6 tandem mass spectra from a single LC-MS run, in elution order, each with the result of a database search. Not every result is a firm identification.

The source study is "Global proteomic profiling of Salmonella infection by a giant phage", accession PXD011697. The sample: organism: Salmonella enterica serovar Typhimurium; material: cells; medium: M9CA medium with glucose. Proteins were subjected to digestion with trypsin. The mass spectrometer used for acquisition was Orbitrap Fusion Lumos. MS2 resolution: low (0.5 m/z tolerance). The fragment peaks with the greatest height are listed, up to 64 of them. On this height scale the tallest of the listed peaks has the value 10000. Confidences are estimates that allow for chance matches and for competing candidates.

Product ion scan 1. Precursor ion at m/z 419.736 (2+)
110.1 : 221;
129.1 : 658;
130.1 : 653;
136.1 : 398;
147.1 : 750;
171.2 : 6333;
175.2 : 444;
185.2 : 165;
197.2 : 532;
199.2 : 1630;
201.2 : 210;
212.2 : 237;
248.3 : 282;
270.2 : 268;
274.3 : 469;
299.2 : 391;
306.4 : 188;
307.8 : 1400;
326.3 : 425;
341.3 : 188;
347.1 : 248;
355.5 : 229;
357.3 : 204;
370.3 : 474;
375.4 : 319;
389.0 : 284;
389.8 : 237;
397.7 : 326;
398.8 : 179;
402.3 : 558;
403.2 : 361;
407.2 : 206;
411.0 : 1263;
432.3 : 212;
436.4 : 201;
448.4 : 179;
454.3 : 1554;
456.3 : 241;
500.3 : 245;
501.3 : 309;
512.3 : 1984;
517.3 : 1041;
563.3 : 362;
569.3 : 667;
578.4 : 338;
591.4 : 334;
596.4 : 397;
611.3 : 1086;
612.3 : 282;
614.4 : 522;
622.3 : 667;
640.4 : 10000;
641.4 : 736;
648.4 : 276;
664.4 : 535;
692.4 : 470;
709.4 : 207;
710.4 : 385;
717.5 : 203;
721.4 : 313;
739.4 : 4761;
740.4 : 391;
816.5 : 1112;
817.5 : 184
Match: VVADAITK + a sodium ion in place of a proton (+21.982 Da) (site open) (probable)
Identified fragments:
mz,ion
129.1,y1-H2O
147.1,y1
171.2,a2
199.2,b2
248.3,y2
270.2,b3
407.2,b4
411.0,precursor-H2O^2
432.3,y4
563.3,a6
569.3,y5
591.4,b6
622.3,y6-H2O
640.4,y6
641.4,y6 isotope
664.4,a7
692.4,b7
721.4,y7-H2O
739.4,y7
740.4,y7 isotope

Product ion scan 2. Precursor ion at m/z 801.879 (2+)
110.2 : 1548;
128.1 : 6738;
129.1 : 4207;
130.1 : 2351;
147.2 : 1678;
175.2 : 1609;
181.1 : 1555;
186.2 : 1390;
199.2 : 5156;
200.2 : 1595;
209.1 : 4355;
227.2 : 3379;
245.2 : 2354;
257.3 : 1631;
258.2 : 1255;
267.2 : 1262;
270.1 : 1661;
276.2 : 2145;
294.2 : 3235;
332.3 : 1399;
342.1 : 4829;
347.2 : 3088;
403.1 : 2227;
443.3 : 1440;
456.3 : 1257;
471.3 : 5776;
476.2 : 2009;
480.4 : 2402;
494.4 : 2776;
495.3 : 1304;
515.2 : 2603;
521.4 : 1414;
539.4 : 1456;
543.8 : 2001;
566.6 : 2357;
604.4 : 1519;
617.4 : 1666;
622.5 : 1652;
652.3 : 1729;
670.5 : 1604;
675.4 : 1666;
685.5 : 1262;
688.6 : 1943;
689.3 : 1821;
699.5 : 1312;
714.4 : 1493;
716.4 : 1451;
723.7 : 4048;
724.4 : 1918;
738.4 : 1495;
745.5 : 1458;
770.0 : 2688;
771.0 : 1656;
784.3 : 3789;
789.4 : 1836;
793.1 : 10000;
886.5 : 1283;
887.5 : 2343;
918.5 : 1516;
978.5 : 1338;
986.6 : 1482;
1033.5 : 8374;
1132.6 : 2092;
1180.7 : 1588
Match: (+42.01)-LADEVDENAKEAEK (probable)
Identified fragments:
mz,ion
128.1,a1
147.2,y1
199.2,a2
209.1,b2-H2O
227.2,b2
276.2,y2
342.1,b3
347.2,y3
443.3,a4
471.3,b4
476.2,y4
604.4,y5
675.4,y6
685.5,b6
789.4,y7
793.1,precursor-H2O^2
918.5,y8
1033.5,y9
1132.6,y10

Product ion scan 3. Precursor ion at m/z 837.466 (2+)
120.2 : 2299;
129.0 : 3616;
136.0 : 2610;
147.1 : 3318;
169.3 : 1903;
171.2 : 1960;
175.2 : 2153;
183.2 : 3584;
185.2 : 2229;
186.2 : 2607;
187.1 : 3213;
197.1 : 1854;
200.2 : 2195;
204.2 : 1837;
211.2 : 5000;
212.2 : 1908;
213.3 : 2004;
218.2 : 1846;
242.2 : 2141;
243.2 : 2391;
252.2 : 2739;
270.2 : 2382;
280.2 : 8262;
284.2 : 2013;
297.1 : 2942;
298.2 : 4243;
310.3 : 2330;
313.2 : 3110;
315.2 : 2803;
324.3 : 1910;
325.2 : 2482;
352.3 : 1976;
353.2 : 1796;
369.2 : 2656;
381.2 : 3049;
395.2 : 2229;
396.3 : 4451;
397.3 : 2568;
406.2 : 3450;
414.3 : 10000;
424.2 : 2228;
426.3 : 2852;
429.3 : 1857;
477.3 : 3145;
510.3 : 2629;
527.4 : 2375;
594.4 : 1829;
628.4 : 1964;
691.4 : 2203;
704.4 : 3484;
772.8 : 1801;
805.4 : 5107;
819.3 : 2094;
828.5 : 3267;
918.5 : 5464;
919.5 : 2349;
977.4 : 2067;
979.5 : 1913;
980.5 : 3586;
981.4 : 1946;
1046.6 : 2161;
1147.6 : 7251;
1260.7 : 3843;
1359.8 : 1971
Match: EK(+57.02)VITQLTGGLAGMAK (uncertain); (+57.02)-EKVITQLTGGLAGMAK (outside chance)
The doubt is over which residue is modified.
Identified fragments, assuming the first:
mz,ion
129.0,y1-H2O
147.1,y1
200.2,y2-H2O
218.2,y2
297.1,b2-H2O
315.2,b2
396.3,b3-H2O
406.2,y4
414.3,b3
477.3,y5
510.3,b4-NH3
527.4,b4
628.4,b5
704.4,y8
805.4,y9
828.5,precursor-H2O^2
918.5,y10
919.5,y10 isotope
1046.6,y11
1147.6,y12
1260.7,y13
1359.8,y14

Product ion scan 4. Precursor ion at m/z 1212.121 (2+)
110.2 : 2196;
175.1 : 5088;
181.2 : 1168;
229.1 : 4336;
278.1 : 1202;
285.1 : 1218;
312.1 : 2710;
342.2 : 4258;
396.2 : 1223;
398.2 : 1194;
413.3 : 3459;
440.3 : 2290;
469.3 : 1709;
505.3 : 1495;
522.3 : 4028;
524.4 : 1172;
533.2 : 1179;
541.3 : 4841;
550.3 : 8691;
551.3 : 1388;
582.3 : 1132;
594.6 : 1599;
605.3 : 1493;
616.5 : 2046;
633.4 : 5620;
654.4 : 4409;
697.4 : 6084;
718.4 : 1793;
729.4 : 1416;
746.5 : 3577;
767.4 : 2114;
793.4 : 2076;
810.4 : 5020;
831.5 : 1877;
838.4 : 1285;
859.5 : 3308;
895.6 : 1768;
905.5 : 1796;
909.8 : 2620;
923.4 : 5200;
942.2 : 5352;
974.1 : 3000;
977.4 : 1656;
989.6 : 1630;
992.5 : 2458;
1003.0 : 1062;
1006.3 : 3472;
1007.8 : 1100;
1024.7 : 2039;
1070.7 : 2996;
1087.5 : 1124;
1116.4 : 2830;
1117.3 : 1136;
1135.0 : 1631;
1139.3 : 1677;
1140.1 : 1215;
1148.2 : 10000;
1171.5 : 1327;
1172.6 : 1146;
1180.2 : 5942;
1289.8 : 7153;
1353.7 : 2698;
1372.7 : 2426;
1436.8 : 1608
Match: NNIAHM(+15.99)LIM(+31.99)PSLMAAIITQHR (uncertain); NNIAHM(+15.99)LIMPSLM(+31.99)AAIITQHR (uncertain)
The doubt is over which residue is modified.
Identified fragments, assuming the first:
mz,ion
110.2,imm(H)
175.1,y1
229.1,b2
312.1,y2
342.2,b3
396.2,b4-NH3
413.3,b4
440.3,y3
522.3,a5
524.4,y4-NH3
533.2,b5-NH3
541.3,y4
550.3,b5
551.3,b5 isotope
654.4,y5
697.4,b6
767.4,y6
793.4,b7-NH3
810.4,b7
838.4,y7
905.5,b8-H2O
923.4,b8
942.2,b17^2
992.5,b18^2
1006.3,y17^2

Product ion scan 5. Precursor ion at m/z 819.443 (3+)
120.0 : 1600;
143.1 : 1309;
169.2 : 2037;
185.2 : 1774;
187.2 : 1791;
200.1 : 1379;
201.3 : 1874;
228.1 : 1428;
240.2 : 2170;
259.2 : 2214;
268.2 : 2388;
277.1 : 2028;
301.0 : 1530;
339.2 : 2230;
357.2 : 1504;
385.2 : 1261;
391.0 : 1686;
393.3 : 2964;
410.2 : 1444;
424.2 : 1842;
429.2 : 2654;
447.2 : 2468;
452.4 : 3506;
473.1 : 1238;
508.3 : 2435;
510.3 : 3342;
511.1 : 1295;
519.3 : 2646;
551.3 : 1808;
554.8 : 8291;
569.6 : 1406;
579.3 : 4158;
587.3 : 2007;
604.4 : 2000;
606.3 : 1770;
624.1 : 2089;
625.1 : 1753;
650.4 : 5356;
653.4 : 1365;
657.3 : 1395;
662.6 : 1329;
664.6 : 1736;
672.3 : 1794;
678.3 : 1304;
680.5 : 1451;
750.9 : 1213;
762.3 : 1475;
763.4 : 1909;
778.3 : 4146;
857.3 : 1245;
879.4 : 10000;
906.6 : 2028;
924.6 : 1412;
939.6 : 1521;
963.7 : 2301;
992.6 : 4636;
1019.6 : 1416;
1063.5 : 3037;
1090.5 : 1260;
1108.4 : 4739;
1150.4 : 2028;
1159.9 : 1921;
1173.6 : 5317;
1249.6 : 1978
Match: APAVLATGVGSIAVVSAITQAADW(+31.99)R (favoured); APAVIATGVGSIAVVSAITQAADW(+31.99)R (outside chance)
Leucine and isoleucine cannot be told apart here.
Identified fragments, assuming the first:
mz,ion
169.2,b2
240.2,b3
339.2,b4
393.3,y2
452.4,b5
508.3,y3
510.3,b12-H2O^2
519.3,b12^2
554.8,b13^2
579.3,y4
604.4,b14^2
650.4,y5
653.4,a8
778.3,y6
879.4,y7
906.6,b11-H2O
924.6,b11
939.6,b21^2
992.6,y8
1019.6,b12-H2O
1063.5,y9
1249.6,y11

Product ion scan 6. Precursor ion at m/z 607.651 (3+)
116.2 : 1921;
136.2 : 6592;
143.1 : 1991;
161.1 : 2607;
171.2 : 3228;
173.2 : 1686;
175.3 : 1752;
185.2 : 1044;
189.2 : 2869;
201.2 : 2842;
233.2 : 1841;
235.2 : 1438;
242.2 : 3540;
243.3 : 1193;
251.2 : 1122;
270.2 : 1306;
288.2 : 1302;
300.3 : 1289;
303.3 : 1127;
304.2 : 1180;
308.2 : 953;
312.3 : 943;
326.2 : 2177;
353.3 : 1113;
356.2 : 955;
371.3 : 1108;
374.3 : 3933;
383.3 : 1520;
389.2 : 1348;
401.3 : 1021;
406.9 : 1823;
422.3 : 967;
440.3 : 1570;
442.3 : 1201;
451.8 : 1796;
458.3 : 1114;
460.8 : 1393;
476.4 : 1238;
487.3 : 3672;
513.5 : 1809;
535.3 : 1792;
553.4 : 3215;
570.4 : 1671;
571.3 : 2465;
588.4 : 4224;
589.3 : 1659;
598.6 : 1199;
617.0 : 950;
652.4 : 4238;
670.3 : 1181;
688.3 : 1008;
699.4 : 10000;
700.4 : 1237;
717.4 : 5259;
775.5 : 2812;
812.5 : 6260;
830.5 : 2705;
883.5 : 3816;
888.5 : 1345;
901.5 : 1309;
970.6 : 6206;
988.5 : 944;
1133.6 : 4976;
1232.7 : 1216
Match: unidentified